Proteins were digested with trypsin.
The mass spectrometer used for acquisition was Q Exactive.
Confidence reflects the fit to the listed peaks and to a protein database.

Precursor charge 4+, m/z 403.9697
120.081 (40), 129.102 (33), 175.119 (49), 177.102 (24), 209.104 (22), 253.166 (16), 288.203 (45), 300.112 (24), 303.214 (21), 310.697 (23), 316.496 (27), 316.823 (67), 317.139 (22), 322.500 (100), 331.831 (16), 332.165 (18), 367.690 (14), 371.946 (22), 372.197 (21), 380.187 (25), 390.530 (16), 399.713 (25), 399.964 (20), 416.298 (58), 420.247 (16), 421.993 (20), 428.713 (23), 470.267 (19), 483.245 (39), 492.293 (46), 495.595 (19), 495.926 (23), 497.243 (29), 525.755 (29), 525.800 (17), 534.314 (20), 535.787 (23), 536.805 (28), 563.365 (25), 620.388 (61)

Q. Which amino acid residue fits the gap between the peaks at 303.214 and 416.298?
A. The gap equals 113.084 and corresponds to leucine or isoleucine (L/I), which has a residue mass of 113.084.

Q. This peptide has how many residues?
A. Its length is 13 residues.

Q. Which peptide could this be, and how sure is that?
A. C[Carbamidomethyl]RQTGRPHGFLRK
Chance of being right: 99%

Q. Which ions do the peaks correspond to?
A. y5 at 620.388 | y3 at 416.298 | F immonium at 120.081 | y1-H2O at 129.102 | b8++ at 497.243 | b9++ at 525.755 | b6++ at 380.187 | precursor-NH3++++ at 399.713 | y4 at 563.365 | b2-NH3 at 300.112 | b7++ at 428.713 | y5++ at 310.697 | b2 at 317.139 | y2 at 303.214 | precursor-NH3++++ iso1 at 399.964 | y9++ at 534.314 | b8+++ iso1 at 332.165 | y9-NH3++ at 525.800 | b8+++ at 331.831

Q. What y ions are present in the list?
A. y2, y3, y4, y5 and y9.

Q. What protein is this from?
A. Small ribosomal subunit protein uS14 (rpsN, P0AG61), residues 64 to 76.

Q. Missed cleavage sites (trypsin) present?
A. Yes, 2; the enzyme did not cut after R2 and R12.